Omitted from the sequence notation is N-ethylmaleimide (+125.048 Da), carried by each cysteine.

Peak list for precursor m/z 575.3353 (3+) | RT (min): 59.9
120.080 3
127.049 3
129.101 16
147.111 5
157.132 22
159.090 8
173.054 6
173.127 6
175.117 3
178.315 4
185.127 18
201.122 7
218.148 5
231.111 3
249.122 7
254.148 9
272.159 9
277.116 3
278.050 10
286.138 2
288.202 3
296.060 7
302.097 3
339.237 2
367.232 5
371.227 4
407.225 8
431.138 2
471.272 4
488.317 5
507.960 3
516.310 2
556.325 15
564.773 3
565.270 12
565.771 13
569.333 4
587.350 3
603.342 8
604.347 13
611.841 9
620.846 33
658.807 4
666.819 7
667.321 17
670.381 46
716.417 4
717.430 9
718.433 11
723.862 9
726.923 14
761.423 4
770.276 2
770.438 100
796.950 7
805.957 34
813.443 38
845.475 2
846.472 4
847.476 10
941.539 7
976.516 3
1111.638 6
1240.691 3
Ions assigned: 129.101 y1-18, 147.111 y1, 157.132 a2, 185.127 b2, 201.122 y2-17, 218.148 y2, 254.148 b3-18, 272.159 b3, 286.138 internal-VEG, 339.237 internal-LKP, 367.232 b4-18, 371.227 y4-17, 407.225 y9(2+), 471.272 y10(2+), 516.310 y6, 556.325 y12(2+), 569.333 b11(2+), 587.350 y7, 611.841 y13-18(2+), 620.846 y13(2+), 670.381 b7, 726.923 y15(2+), 770.438 y16(2+), 796.950 y17-18(2+), 805.957 y17(2+), 813.443 y9, 941.539 y10, 1111.638 y12, 1240.691 y13
Candidate peptides:
1. LASLVEGLKPEAGAGLAK	secure, 99%
Calculated mass: 1722.9880 Da
Precursor error: -2.3 ppm
Share of listed intensity explained: 67%
Protein match: BY PROTMAP: gi|630343015|ref|XP_007860808.1| ANTH-domain-containing protein [Gloeophyllum trabeum ATCC 11539] gi|521730305|gb|EPQ60388.1| ANTH-domain-containing protein [Gloeophyllum trabeum ATCC 1... (FGENESH: predicted gene_5.306, A0A0K3CEC7)
Protein positions: 815-832
Precursor neutral mass: 1722.984 Da
Probably mixed in: GDEELDSLIR, 2+, precursor 573.78. Ions: 173.054 b2, 175.117 y1, 288.202 y2, 302.097 b3, 431.138 b4, 488.317 y4, 603.342 y5, 845.475 y7

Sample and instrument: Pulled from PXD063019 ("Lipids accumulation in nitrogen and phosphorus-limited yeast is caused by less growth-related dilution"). The study covers Yarrowia lipolytica and Rhodotorula toruloides. Sample details: strain: IFO0880; material: cells; method: label-free data-dependent acquisition, Orbitrap Fusion Lumos. The proteins had been digested by trypsin. The method of fragmentation was HCD.